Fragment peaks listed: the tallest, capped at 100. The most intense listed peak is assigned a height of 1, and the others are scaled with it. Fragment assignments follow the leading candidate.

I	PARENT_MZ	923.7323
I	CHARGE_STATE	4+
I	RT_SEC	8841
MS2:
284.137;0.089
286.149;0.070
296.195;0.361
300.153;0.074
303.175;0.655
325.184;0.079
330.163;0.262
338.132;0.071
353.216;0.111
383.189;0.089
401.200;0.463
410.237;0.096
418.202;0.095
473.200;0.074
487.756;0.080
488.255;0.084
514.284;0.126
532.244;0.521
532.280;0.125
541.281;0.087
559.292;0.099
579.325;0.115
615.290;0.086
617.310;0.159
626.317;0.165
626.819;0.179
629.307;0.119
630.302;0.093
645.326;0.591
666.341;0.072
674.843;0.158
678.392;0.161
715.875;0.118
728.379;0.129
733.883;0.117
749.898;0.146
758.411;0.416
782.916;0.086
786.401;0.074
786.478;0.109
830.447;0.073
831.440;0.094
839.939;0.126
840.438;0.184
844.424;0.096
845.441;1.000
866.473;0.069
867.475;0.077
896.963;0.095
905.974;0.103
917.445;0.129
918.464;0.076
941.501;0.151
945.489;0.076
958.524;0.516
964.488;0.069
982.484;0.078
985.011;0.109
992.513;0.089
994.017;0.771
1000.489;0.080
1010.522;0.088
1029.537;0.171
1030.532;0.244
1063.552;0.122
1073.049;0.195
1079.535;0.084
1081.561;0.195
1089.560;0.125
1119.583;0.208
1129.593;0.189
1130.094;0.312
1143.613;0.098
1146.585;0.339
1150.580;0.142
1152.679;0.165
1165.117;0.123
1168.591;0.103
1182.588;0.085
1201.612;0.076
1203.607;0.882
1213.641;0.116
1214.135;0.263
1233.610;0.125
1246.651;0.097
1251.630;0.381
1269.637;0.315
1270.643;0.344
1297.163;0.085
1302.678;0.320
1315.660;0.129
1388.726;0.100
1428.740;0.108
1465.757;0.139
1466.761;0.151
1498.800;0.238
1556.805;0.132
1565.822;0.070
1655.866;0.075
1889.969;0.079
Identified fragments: y(6) 630.302, y(7) +R 786.401, y(8) +M 917.445, y(9) +L 1030.532, y(10) +I 1143.613, y(12) +GD 1315.660, y(13) +I 1428.740, y(14) +Q 1556.805, y(15) +V 1655.866, y(16)++ +H 896.963, y(17) +P 1889.969, y(17)++ 945.489, y(18)++ +P 994.017, y(19)++ +A 1029.537, y(20)++ +S 1073.049, y(21)++ +L 1129.593, y(22)++ +A 1165.117, y(23)++ +Y 1246.651, y(23)+++ 831.440, y(24)++ +T 1297.163, b(3) +SLE 330.163, b(4) +A 401.200, b(5) +I 514.284, b(6) +D 629.307, b(7) +V 728.379, b(10) +ANS 1000.489, y(18)-H2O++ 985.011, b(4)-H2O 383.189, b(10)-H2O 982.484, b(11)-H2O 1081.561, b(12)-H2O 1182.588, AID internal 300.153, PPHVQ internal 559.292, y(21)++ iso1 1130.094
Putative peptide: SLEAIDVANSVTYALSAPPHVQIGDILMRPVEQAS (99%)
Mass error: +2.0 ppm
Explained intensity: 29%
Cleavages seen: 24 of 34
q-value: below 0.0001
Source protein: Dehydrogenase/reductase SDR family member 11 (LOC115595683, A0A671TDC0)
Residues: 221-255
Taxon: Sparus aurata
Measured neutral mass: 3690.900 Da

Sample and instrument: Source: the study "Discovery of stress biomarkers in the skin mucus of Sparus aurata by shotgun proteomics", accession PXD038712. The sample is from Sparus aurata. Recorded for this sample: material: skin mucus; treatment: hypoxia. Digestion was done with trypsin. The spectra were recorded on Q Exactive.